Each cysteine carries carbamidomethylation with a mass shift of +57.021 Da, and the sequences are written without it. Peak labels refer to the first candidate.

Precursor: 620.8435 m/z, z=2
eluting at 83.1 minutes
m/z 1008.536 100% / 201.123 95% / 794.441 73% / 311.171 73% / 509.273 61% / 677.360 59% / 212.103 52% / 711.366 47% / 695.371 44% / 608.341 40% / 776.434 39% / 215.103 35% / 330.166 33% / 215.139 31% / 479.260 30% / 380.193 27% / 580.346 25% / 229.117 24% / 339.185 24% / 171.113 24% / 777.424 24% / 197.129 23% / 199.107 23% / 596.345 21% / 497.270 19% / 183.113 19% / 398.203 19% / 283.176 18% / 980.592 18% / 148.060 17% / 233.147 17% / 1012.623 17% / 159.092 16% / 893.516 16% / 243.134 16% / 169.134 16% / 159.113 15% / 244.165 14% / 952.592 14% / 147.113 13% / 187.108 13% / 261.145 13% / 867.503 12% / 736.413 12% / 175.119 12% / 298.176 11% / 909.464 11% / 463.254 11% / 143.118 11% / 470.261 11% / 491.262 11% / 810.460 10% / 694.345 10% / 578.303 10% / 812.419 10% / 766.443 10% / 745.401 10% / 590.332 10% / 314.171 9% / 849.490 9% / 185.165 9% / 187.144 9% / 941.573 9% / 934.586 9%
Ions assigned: 169.134: a(2), 197.129: b(2), 215.139: y(2)-H2O, 233.147: y(2), 298.176: b(3), 311.171: int(PNV), 314.171: int(VVD), 330.166: y(3)-H2O, 398.203: int(PNVS), 491.262: b(5)-H2O, 497.270: int(PNVSV), 509.273: b(5), 580.346: a(6), 590.332: b(6)-H2O, 608.341: b(6), 677.360: b(7)-H2O, 695.371: b(7), 766.443: a(8), 776.434: b(8)-H2O, 794.441: b(8), 893.516: b(9), 1008.536: b(10)
Putative IDs:
1) VPTPNVSVVDLT (98%)
Modifications: none | Elemental formula: C55H93N13O19 | Monoisotopic mass: 1239.6711 Da | Error: +1.1 ppm | Share of listed intensity explained: 48% | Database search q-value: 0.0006 | Observed mass: 1239.672 Da | Specificity: one end was not made by the enzyme | Order taken from the database: V1-P2, P4-N5, L11-T12

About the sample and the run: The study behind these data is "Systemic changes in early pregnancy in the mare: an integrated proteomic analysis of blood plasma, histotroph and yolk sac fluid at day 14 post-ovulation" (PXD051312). Biological source: Equus caballus. The study examines systemic proteome changes in early equine pregnancy by comparing blood plasma from pregnant and non-pregnant Thoroughbred mares at day 14 after ovulation. Plasma results were aligned with proteomes of uterine fluid (histotroph) and conceptus yolk sac fluid from 14-day pregnant mares. The sample was digested using trypsin. Fragmentation by HCD.